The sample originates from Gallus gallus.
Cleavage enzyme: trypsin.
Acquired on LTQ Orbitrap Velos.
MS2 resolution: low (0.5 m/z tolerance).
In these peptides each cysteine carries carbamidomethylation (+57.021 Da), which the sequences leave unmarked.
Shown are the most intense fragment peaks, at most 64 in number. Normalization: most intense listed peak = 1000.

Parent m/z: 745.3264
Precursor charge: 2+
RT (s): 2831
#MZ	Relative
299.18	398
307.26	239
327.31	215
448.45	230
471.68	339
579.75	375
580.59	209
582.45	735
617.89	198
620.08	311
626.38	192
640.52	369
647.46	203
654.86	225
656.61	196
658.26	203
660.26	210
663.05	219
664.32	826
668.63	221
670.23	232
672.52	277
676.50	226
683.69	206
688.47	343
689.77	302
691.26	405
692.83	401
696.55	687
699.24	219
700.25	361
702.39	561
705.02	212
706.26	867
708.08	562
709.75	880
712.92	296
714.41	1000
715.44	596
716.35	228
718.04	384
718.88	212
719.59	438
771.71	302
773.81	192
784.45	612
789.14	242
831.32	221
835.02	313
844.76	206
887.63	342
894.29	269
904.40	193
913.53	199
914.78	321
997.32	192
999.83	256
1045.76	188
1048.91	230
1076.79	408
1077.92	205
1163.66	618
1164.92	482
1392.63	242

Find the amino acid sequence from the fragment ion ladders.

The precursor m/z of 745.3264 at charge 2+ translates to a neutral mass of 1488.638 Da.

The y-ion series, read from the C-terminus, with a start of 19.018 (water plus a proton):
y2 307.26: +288.24 = maybe C(+57.02) + K/Q; order not shown
y4 656.61: +349.35 = maybe W + Y; order not shown
y5 784.45: +127.84 = K/Q
y6 913.53: +129.08 = E
y7 1076.79: +163.26 = Y
y8 1163.66: +86.87 = S
Between the last y ion and the whole peptide (MH+): 325.99 = a mass that would fit Y + Y

We read the b series from the N-terminus, starting from a proton (1.007):
b2 327.31: +326.30 = a mass that would fit Y + Y
b 706.26: +378.95 = residues not identified by this step
b 997.32: +291.06 = maybe C(+57.02) + M, or K/Q + Y; order not shown
Mass difference, last b ion to MH+ minus H2O: 474.31 = residues not identified by this step

Across the two ladders, b 997.32 to the complement of y 656.61: 163.28 = Y
Across the two ladders, b 997.32 to the complement of y 307.26: 186.07 = W

These singly charged ions give only part of the sequence: (326.30 Da)SYE(K/Q)YW(288.24 Da).

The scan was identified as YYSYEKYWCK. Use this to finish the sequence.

YY accounts for the 326.30 gap (calc. 326.127).
C[Carbamidomethyl]K accounts for the 288.24 gap (calc. 288.126).
Calculated mass 1488.638 Da; observed 1488.638 Da.

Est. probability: 99%
Peak identities: y2 = 307.26, y4 = 656.61, y5 = 784.45, y6 = 913.53, y7 = 1076.79, y8 = 1163.66, y8^2 = 582.45, b2 = 327.31, b5 = 706.26, b7 = 997.32, b9^2 = 672.52, y6-18^2 = 448.45, a2 = 299.18, y7 isotope = 1077.92